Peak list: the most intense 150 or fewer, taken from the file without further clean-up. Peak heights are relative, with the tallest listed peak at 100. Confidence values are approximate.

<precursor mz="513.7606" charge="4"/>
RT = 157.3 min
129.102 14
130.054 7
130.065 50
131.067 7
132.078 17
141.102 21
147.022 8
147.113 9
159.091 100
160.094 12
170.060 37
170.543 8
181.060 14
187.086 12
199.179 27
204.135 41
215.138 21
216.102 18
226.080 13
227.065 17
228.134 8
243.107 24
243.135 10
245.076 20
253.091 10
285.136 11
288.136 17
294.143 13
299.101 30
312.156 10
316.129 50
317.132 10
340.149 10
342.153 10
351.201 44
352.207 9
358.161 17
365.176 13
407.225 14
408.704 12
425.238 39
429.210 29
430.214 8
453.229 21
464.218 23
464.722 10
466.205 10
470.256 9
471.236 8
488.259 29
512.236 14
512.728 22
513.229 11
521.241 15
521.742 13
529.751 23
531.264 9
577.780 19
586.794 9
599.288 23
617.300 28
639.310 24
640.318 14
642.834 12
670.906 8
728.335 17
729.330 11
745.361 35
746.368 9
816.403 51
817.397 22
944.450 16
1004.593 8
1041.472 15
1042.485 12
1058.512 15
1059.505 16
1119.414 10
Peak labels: nothing assigned
Assignment: no reliable match
Precursor neutral mass: 2051.013 Da

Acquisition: The analysed material came from Homo sapiens. Recorded for this sample: material: L-PRF conditioned medium; extract: conditioned medium, 3 kDa ultrafiltration. Digestion enzyme: trypsin. Spectra were recorded on LTQ Orbitrap Elite using HCD fragmentation.